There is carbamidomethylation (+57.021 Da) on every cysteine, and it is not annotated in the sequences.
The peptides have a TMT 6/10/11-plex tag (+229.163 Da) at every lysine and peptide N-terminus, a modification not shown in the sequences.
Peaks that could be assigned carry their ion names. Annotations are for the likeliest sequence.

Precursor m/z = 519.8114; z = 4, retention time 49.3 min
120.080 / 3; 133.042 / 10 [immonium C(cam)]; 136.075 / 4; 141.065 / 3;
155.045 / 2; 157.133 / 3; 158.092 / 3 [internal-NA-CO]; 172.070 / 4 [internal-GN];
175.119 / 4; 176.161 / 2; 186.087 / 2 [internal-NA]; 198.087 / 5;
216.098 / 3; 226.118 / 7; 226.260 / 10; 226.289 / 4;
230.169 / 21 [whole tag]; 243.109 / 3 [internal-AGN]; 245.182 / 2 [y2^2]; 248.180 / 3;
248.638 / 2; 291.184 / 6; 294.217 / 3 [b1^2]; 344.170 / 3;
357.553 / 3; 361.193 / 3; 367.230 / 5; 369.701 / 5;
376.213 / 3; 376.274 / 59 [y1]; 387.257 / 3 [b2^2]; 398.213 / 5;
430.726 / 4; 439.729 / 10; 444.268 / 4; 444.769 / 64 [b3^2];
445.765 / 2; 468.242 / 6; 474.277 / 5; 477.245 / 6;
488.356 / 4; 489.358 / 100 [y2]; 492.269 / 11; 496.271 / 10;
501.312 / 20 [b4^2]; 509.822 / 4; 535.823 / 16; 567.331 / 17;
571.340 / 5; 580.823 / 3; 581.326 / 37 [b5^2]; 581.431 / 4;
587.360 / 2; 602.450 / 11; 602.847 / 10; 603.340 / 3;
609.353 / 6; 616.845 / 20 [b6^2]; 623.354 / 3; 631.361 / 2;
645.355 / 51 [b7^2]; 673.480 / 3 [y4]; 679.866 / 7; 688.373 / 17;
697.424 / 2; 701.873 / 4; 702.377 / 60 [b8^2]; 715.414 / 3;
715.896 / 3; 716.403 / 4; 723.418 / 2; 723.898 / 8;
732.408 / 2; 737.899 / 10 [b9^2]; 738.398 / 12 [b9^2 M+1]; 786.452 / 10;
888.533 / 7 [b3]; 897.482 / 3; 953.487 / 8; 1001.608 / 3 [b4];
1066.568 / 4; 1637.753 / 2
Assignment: KWDICAGNAILK, 99%
Calculated mass: 2075.2170 Da | Error: -0.2 ppm | Share of listed intensity explained: 61% | Bond coverage: 11 of 11 | Protein's organism: Homo sapiens

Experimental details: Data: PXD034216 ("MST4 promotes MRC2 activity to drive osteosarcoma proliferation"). Sample organism: Homo sapiens. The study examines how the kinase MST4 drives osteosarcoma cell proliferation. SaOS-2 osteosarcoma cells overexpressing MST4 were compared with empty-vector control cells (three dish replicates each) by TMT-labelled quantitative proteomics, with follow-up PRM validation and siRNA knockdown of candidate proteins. Sample details: strain: SaOS-2; material: osteosarcoma cells; tmt mix: MST4 overexpression and empty vector control, three replicates each. For digestion, trypsin was used. Fragmentation by HCD; spectra measured on Orbitrap Fusion.